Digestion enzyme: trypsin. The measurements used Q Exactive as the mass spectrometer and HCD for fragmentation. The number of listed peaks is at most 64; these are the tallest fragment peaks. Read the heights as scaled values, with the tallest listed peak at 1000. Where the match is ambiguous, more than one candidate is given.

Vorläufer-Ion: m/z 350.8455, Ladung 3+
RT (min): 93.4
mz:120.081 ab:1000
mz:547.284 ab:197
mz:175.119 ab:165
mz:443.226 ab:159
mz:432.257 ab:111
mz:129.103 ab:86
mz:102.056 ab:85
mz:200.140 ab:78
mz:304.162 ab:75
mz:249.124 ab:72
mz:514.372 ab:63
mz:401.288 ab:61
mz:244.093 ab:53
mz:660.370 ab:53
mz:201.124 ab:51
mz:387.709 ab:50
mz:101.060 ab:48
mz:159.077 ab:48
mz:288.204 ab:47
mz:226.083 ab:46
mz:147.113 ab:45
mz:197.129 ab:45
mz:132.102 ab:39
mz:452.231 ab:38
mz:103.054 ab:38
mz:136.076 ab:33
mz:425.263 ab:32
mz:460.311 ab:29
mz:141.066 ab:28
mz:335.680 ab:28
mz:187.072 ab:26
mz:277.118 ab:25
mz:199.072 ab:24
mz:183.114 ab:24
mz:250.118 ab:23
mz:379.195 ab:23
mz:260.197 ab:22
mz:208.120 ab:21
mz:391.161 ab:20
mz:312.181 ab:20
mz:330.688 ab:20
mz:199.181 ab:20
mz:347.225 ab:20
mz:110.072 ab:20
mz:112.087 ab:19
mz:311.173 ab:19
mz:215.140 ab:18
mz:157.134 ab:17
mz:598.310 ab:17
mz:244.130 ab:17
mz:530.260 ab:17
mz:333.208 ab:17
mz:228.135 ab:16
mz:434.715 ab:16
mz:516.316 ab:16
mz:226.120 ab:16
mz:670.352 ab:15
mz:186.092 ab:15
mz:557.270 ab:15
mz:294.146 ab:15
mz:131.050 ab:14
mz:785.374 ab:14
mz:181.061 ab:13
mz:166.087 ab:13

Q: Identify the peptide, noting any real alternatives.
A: FENIDKER, 99%

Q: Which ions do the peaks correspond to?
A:
y(1)+ 175.12
y(2)+ 304.16
y(3)+ 432.26
y(4)+ 547.28
y(5)+ 660.37
y(5)++ 330.69
y(6)++ 387.71
y(7)++ 452.23
b(2)+ 277.12
b(3)+ 391.16
y(3)-NH3++ 208.12
y(4)-NH3+ 530.26
y(6)-NH3++ 379.20
y(7)-H2O++ 443.23
a(2)+ 249.12
NI-CO internal 200.14
EN-H2O internal 226.08
NI internal 228.14
EN internal 244.09
DK internal 244.13
imm(E) 102.06
imm(R-NH3) 112.09
imm(F) 120.08